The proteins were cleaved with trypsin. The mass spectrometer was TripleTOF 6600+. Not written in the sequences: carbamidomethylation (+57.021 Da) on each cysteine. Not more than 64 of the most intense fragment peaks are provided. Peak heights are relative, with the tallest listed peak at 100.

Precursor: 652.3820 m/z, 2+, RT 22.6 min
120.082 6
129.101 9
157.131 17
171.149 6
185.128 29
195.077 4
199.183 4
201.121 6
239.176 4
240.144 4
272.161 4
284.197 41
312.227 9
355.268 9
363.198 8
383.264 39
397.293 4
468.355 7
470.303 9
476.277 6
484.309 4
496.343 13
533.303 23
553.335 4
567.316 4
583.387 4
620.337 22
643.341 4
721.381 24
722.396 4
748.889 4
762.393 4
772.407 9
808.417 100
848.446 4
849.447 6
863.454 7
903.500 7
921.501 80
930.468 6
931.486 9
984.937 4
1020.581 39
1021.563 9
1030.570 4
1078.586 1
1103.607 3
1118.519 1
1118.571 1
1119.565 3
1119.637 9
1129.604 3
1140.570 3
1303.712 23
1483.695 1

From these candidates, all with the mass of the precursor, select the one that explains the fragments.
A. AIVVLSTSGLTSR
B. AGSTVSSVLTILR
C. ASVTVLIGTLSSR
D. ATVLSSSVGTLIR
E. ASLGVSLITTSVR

The answer is A. Series b and y, matched ions: 14 for A, 0 for B, 1 for C, 1 for D and 2 for E.

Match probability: 0.99
Fragment matches:
mz,ion
808.417,y8
921.501,y9
284.197,b3
383.264,b4
1020.581,y10
185.128,b2
721.381,y7
533.303,y5
620.337,y6
157.131,a2
496.343,b5
1119.637,y11
312.227,IVV internal
355.268,a4
363.198,y3
468.355,a5
903.500,y9-H2O
476.277,y4
272.161,GLT internal
583.387,b6